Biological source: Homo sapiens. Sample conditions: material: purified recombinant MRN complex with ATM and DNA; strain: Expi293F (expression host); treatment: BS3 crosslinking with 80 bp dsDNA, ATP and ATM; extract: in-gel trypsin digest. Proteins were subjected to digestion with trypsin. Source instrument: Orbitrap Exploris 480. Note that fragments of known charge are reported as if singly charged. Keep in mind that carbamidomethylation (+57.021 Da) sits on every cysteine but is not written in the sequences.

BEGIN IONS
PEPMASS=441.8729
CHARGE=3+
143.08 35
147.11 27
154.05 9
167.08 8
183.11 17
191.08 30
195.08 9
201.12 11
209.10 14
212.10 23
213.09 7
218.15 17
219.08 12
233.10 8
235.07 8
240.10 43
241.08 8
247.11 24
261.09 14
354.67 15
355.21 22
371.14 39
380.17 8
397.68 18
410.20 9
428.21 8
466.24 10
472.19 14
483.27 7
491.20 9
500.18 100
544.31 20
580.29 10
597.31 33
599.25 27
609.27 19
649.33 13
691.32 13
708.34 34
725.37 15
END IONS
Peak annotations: 147.11 = y1; 218.15 = y2; 355.21 = y3; 483.27 = y4; 597.31 = y5; 725.37 = y6; 500.18 = b4; 599.25 = b5; 201.12 = y2-NH3; 466.24 = y4-NH3; 580.29 = y5-NH3; 708.34 = y6-NH3; 354.67 = y6-NH3 2+; 240.10 = b2-H2O; 241.08 = b2-NH3; 371.14 = b3-H2O; 472.19 = a4; 209.10 = int(HA); 233.10 = int(EM-CO); 261.09 = int(EM); 380.17 = int(NQH)
Sequence: QEME[-18.0106]VQNQHAK, probability 80%
Neutral mass: 1322.597 Da